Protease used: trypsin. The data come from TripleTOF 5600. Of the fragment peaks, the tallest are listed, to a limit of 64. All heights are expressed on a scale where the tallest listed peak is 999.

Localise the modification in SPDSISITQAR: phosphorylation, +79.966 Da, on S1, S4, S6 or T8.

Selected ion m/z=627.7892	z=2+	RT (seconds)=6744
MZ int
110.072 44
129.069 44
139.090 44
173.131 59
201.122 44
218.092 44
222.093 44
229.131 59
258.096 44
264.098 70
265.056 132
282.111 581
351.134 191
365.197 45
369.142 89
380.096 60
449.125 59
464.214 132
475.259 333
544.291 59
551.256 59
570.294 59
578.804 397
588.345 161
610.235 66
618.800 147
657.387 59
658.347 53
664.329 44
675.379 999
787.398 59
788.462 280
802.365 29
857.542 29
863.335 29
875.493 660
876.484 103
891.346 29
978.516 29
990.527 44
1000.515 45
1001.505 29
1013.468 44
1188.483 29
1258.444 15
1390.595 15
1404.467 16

b2 at 265.056, y10²⁺ at 544.291 and y8 at 875.493: consistent with S1, not with S4. y6 at 675.379, y7 at 788.462 and y8 at 875.493: consistent with S1, not with S6. The evidence from y4 at 475.259, y6 at 675.379 and y8 at 875.493 fits S1 and not T8. Modified at S1: S(ph)PDSISITQAR.

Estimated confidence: near certain
Peak identities: 475.259 = y4, 588.345 = y5, 675.379 = y6, 788.462 = y7, 875.493 = y8, 990.527 = y9, 544.291 = y10²⁺, 265.056 = b2, 229.131 = y2-NH3, 658.347 = y6-NH3, 282.111 = b3-H3PO4, 369.142 = b4-H3PO4, 578.804 = precursor-H3PO4²⁺, 201.122 = int. SI